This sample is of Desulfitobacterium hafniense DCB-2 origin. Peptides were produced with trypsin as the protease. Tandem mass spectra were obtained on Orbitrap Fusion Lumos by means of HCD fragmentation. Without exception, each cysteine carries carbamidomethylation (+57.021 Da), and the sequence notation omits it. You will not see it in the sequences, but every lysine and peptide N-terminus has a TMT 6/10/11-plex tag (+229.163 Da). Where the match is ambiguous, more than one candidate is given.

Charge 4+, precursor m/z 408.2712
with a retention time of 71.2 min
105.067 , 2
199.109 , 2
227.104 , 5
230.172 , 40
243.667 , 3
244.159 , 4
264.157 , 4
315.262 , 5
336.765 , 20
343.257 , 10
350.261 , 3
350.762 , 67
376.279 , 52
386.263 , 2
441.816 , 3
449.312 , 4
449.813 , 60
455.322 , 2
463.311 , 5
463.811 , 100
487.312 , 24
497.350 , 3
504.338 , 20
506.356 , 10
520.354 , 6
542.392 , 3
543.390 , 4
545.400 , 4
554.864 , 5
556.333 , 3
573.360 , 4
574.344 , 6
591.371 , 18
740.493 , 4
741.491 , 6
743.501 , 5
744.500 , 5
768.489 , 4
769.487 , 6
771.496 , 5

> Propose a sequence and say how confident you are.
- LKPEISQK, probability 99%

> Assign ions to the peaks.
int. PE-CO 199.11
int. PE 227.10
intact tag 230.17
y2-NH3 2+ 244.16
a1 315.26
b1 343.26
b2 2+ 350.76
y1 376.28
int. KP 455.32
b4 2+ 463.81
y2-NH3 487.31
y2 504.34
b5 2+ 520.35
b6-H2O 2+ 554.86
y3-H2O 573.36
y3-NH3 574.34
y3 591.37

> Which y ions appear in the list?
y1, y2 and y3.

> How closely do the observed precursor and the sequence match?
The calculated value is m/z 408.2681, and the resulting error is +7.5 ppm.

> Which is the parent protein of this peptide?
Transcriptional regulator, MarR family (Dhaf_0324, B8G0X2), residues 49 to 56.